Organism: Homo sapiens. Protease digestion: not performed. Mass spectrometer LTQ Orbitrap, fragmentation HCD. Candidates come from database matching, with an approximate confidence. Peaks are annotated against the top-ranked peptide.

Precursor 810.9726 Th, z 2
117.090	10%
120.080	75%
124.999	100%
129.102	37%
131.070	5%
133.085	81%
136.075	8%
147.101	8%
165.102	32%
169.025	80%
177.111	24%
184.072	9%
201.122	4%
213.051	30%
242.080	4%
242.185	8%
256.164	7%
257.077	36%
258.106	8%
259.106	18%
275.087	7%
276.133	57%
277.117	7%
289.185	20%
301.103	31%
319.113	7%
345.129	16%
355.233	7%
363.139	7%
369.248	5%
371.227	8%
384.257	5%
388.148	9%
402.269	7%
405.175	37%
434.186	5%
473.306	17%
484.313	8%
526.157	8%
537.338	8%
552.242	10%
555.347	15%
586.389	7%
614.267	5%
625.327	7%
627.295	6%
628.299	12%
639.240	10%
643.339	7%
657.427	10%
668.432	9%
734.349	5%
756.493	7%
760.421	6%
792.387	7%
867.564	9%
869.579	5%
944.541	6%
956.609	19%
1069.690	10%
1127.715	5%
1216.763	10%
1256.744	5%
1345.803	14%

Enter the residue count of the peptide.
15 amino acid residues.

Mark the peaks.
289.19 -> y3 | 402.27 -> y4 | 473.31 -> y5 | 586.39 -> y6 | 657.43 -> y7 | 756.49 -> y8 | 869.58 -> y9 | 956.61 -> y10 | 1069.69 -> y11 | 1216.76 -> y12 | 1345.80 -> y13 | 276.13 -> b2 | 405.18 -> b3 | 552.24 -> b4 | 384.26 -> y4-H2O | 259.11 -> b2-NH3 | 388.15 -> b3-NH3 | 734.35 -> b6-H2O | 256.16 -> internal AIA | 355.23 -> internal VAIA | 369.25 -> internal AIAL | 371.23 -> internal SLVA | 120.08 -> Imm-F

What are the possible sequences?
FQEFISLVAIALKAA (confidence 99%)

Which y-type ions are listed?
y3, y4, y5, y6, y7, y8, y9, y10, y11, y12 and y13.

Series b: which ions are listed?
b2, b3 and b4.

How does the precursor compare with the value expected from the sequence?
The theoretical value, m/z 810.9716, yields a relative error of +1.2 ppm.